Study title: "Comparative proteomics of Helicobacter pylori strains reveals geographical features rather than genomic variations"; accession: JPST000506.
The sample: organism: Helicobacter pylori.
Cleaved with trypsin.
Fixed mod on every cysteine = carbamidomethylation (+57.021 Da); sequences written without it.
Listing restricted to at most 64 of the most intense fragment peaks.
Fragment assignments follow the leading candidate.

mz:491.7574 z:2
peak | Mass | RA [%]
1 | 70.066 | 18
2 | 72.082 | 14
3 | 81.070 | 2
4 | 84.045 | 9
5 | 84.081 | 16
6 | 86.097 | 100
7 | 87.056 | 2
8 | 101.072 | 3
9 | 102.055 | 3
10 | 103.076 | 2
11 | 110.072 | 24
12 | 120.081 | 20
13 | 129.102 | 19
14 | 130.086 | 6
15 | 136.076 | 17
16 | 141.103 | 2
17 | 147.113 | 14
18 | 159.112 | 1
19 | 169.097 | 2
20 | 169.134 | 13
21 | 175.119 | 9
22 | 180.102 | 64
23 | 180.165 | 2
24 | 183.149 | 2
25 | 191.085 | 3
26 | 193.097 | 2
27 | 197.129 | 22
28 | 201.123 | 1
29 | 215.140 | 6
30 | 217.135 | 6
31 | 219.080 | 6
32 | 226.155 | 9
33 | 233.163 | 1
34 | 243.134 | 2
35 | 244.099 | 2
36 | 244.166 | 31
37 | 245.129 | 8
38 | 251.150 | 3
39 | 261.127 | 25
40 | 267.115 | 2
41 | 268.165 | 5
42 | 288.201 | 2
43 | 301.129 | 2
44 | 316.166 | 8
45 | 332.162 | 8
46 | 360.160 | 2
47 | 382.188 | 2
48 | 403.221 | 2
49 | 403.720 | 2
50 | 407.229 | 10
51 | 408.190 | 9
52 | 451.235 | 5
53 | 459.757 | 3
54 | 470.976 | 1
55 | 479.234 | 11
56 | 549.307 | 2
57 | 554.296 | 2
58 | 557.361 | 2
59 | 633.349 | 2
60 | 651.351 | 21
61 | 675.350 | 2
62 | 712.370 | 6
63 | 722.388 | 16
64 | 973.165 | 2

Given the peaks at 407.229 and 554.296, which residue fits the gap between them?
The gap equals 147.067 and corresponds to phenylalanine (F), which has a residue mass of 147.068.

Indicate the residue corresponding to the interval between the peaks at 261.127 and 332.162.
The step is 71.035; alanine (A) has residue mass 71.037 and matches it.

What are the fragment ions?
147.113 → y1
244.166 → y2
407.229 → y3
554.296 → y4
651.351 → y5
722.388 → y6
261.127 → b2
332.162 → b3
129.102 → y1-H2O
130.086 → y1-NH3
226.155 → y2-H2O
197.129 → b2-CH4SO
268.165 → b3-CH4SO
675.350 → b6-CH4SO
459.757 → prec-CH4SO++
141.103 → AP-CO internal
169.097 → AP internal
191.085 → M[+15.9949]A-CO internal
217.135 → PF-CO internal
219.080 → M[+15.9949]A internal
245.129 → PF internal
316.166 → APF internal
408.190 → PFY internal
70.066 → immonium P
84.081 → immonium K-NH3
86.097 → immonium L/I
120.081 → immonium F
136.076 → immonium Y

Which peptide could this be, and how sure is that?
{"LM[+15.9949]APFYPK": 0.99}

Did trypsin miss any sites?
Count: 0.

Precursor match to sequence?
The m/z should be 491.7570 in theory, so the error is +0.9 ppm.